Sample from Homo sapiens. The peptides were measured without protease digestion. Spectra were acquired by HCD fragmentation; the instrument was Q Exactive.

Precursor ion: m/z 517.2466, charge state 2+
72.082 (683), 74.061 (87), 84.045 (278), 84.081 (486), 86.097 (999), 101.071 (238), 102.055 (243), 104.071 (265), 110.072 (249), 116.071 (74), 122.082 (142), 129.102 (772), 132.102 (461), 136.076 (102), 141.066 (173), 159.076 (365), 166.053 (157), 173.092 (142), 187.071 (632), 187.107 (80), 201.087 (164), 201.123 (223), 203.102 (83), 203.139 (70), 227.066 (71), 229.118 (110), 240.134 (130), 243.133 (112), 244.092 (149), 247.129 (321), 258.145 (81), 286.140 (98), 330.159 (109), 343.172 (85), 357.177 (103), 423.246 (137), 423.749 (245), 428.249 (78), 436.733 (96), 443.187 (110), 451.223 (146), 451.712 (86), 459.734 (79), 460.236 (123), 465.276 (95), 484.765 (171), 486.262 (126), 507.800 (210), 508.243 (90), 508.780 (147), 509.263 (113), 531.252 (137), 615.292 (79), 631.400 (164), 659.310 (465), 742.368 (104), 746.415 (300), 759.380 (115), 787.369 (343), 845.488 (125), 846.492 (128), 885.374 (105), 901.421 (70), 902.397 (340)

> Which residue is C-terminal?
Leucine or isoleucine, i.e. L/I.

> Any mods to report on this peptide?
None.

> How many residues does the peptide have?
The peptide has 9 residues.

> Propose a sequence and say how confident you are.
GERSTQQDI (prob. 99%)

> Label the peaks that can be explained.
132.102 → y1
247.129 → y2
187.071 → b2
343.172 → b3
531.252 → b5
659.310 → b6
330.159 → b6^2+
787.369 → b7
902.397 → b8
229.118 → y2-H2O
357.177 → y3-H2O
885.374 → b8-NH3
443.187 → b8-NH3^2+
159.076 → a2
759.380 → a7
508.243 → p-H2O^2+
74.061 → imm T
84.045 → imm E-H2O
86.097 → imm L/I
101.071 → imm Q
102.055 → imm E

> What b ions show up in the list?
b2, b3, b5, b6, b7 and b8.

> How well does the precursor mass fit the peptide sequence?
m/z (calc) = 517.2491; error = -4.8 ppm.

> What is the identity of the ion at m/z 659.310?
Assignment for m/z 659.310: b6, i.e. the first 6 residues (GERSTQ), charge 1+.